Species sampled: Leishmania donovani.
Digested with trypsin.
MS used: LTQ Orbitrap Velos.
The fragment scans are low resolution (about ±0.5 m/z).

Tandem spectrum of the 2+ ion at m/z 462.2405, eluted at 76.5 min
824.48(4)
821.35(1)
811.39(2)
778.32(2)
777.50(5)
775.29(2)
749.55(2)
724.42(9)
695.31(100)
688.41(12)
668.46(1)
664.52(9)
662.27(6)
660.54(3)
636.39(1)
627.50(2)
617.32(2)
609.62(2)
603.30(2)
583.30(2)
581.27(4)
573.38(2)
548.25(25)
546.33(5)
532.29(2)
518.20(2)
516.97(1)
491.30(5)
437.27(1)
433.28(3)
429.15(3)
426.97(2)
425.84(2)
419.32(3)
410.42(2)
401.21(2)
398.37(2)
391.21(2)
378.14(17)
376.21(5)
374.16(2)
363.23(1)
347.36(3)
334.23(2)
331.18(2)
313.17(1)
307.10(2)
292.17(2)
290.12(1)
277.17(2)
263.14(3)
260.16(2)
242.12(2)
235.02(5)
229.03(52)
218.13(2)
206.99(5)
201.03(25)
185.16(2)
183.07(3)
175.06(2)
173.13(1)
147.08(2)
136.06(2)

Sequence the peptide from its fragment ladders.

The precursor appears at m/z 462.2405 with charge 2+; its neutral mass is 922.466 Da.

y-ion series, C-terminus onward, starting at 19.018 (water plus a proton):
y1 147.08: +128.06 = K/Q
y2 307.10: +160.02 = C(+57.02)
y3 378.14: +71.04 = A
y4 491.30: +113.16 = L/I
y5 548.25: +56.95 = G
y6 695.31: +147.06 = F
y7 824.48: +129.17 = E
MH+ exceeds the last y ion by 98.99, corresponding to V

b ladder, starting at 1.007 for a proton, read from the N-terminus:
b2 229.03: +228.02 = a gap that could be D + L/I, or E + V, or M + P, or N + N
b3 376.21: +147.18 = F
b4 433.28: +57.07 = G
b5 546.33: +113.05 = L/I
b6 617.32: +70.99 = A
b7 777.50: +160.18 = C(+57.02)
Subtracting water and the last b ion from MH+: 127.96 = K/Q

The spectrum matches VEFGIAC[+57.0215]K, whose calculated mass is 922.458 Da. These steps cannot tell L from I or K from Q.

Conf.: 99%
Explained peaks: y1 147.08, y2 307.10, y3 378.14, y4 491.30, y5 548.25, y6 695.31, y7 824.48, b2 229.03, b3 376.21, b4 433.28, b5 546.33, b6 617.32, b7 777.50, a2 201.03, b7 M+1 778.32